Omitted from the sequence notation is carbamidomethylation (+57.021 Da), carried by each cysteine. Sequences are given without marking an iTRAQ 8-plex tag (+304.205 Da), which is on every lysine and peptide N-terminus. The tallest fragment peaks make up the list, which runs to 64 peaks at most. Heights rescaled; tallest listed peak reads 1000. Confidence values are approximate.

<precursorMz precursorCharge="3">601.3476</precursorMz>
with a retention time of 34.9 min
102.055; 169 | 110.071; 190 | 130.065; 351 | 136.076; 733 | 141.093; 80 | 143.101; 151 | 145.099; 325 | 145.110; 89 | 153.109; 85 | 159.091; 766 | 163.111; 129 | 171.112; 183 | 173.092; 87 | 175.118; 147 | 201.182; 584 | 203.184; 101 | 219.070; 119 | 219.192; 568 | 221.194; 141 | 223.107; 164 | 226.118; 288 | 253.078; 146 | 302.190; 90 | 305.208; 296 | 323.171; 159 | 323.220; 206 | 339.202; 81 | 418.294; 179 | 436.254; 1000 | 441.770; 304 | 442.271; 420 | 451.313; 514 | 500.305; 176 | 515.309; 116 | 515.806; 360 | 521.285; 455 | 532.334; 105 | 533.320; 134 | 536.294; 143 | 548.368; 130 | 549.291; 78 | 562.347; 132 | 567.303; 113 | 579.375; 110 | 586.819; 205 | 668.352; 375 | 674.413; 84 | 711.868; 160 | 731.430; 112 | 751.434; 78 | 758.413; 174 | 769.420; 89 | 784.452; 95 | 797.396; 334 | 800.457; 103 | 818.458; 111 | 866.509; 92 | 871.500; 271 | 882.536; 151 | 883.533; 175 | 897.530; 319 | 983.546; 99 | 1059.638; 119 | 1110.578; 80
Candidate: INAAGSYELQK [very strong]
Mods: only the fixed ones | Mass error: +0.8 ppm | Share of listed intensity explained: 21% | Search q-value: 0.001 | Precursor neutral mass: 1801.021 Da | Order taken from the database: Y7-E8
Assigned peaks: 451.31: y1, 579.38: y2, 536.29: y6^2+, 418.29: b1, 532.33: b2, 674.41: b4, 731.43: b5, 818.46: b6, 1110.58: b8, 562.35: y2-NH3, 515.31: b2-NH3, 800.46: b6-H2O, 102.06: imm(E), 136.08: imm(Y), 305.21: tag ion

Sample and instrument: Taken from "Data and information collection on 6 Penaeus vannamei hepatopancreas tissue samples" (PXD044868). This sample is of Penaeus vannamei origin. Experimental condition: material: hepatopancreas; treatment: white spot syndrome virus infection; time: 12 h post infection. Proteins were digested with trypsin. Instrument = Q Exactive HF.